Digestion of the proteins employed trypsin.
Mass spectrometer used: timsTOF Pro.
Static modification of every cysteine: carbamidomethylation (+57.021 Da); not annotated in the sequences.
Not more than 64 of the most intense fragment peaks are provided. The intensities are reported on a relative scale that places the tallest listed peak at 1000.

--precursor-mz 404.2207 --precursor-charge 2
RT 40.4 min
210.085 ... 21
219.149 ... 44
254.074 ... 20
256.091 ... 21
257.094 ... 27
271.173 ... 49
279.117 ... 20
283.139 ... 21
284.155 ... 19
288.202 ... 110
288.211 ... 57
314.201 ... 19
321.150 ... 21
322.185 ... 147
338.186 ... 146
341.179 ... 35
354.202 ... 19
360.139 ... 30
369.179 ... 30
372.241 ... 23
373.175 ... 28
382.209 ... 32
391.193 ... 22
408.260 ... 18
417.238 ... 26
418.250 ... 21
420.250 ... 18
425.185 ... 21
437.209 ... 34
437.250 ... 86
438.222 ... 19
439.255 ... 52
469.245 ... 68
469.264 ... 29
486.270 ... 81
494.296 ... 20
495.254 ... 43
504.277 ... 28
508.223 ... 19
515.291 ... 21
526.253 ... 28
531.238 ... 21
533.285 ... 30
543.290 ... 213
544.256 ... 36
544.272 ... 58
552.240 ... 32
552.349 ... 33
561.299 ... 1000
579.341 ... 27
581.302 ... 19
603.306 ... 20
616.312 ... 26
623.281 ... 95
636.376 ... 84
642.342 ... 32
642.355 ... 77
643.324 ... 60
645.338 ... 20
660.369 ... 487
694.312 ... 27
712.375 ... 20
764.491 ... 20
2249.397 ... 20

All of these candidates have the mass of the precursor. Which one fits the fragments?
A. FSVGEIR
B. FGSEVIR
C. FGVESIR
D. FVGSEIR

D

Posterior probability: 0.99
Fragment matches: [(219.149, "a2"), (271.173, "y2-NH3"), (288.202, "y2"), (391.193, "b4"), (417.238, "y3"), (486.270, "y4-H2O"), (504.277, "y4"), (543.290, "y5-H2O"), (544.272, "y5-NH3"), (561.299, "y5"), (642.355, "y6-H2O"), (660.369, "y6")]